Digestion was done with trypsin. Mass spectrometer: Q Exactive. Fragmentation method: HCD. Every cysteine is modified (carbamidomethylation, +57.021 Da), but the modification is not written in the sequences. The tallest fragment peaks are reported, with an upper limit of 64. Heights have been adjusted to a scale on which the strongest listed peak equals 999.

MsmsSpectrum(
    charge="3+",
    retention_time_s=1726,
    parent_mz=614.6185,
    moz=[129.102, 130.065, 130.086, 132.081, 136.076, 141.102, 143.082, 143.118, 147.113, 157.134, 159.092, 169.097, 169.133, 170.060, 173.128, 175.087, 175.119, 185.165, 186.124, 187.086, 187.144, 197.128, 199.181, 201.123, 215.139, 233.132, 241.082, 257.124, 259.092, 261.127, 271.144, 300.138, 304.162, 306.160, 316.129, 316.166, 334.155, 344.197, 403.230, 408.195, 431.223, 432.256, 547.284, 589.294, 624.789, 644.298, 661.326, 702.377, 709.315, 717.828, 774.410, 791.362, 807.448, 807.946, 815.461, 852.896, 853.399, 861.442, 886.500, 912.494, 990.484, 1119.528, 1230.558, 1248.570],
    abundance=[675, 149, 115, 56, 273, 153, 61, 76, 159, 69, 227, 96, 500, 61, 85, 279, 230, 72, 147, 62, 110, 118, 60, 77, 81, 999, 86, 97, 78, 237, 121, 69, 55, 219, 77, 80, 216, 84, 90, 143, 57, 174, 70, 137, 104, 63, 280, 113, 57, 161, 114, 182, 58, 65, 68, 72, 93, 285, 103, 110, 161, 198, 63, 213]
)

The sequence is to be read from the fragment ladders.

Precursor neutral mass is 1840.834 Da (m/z 614.6185, charge state 3+).

y ions read from the C-terminal end; the starting point is water plus a proton (19.018):
y1 147.113: +128.095 = K
y3 432.256: +285.143 = a gap that may be E + R, or V + W (this step gives no order)
y4 547.284: +115.028 = D
y5 661.326: +114.042 = N
y6 774.410: +113.084 = L/I
y7 861.442: +87.032 = S
y8 990.484: +129.042 = E
y9 1119.528: +129.044 = E
y10 1248.570: +129.042 = E
Between the last y ion and the whole peptide (MH+): 593.27 = a stretch that the mass alone does not identify

b ions in order from the N-terminus, measured from a proton (1.007):
b2 261.127: +260.120 = a gap that may be L/I + M(+15.99), or P + Y (this step gives no order)
b3 408.195: +147.068 = F

From b 408.195, y 1248.570 and the neutral mass: 186.08 = W

So far the sequence reads [gap 260.120]FWEEESLND[gap 285.143]K, with masses in place of the unread parts. Mass does not tell L from I, so L stands for either.

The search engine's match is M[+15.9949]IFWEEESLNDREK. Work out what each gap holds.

Gap 260.120 -> M[+15.9949]I (260.119)
Gap 285.143 -> RE (285.144)
The peptide's calculated mass is 1840.830 Da.

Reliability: 0.99
Matched peaks: 129.102 (y1-H2O), 130.086 (y1-NH3), 147.113 (y1), 159.092 (W immonium), 173.128 (int(SL-CO)), 197.128 (b2-CH4SO), 201.123 (int(SL)), 233.132 (a2), 241.082 (int(EE-H2O)), 259.092 (int(EE)), 261.127 (b2), 306.160 (int(FW-CO)), 316.129 (int(WE)), 334.155 (int(FW)), 344.197 (b3-CH4SO), 408.195 (b3), 431.223 (y7++), 432.256 (y3), 547.284 (y4), 624.789 (y10++), 644.298 (y5-NH3), 661.326 (y5), 709.315 (y11-NH3++), 717.828 (y11++), 774.410 (y6), 791.362 (y12++), 861.442 (y7), 990.484 (y8), 1119.528 (y9), 1230.558 (y10-H2O), 1248.570 (y10)